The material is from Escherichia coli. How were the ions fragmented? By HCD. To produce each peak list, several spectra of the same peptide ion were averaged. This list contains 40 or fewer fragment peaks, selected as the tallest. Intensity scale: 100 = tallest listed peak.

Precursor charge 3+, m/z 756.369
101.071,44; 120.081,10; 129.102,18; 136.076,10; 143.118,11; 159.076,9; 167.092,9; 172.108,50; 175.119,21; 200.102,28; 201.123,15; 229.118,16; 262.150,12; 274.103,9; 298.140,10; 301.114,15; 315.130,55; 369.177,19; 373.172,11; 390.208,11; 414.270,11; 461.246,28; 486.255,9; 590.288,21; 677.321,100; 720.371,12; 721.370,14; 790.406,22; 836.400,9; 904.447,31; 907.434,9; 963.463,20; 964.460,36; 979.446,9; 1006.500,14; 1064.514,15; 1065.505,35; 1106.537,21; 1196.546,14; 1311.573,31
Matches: {"LSSAVTNLNN[Methylthio]TTTNLSEAQSR": "99%"}
PTMs: methylthio (MMTS) blocking on N10
Monoisotopic mass: 2266.0859 Da
Matched intensity: 39%
Bonds covered: 10 of 20
Fragment matches:
  175.119 y1
  262.150 y2
  390.208 y3
  461.246 y4
  590.288 y5
  677.321 y6
  790.406 y7
  904.447 y8
  1106.537 y10
  201.123 b2
  101.071 imm Q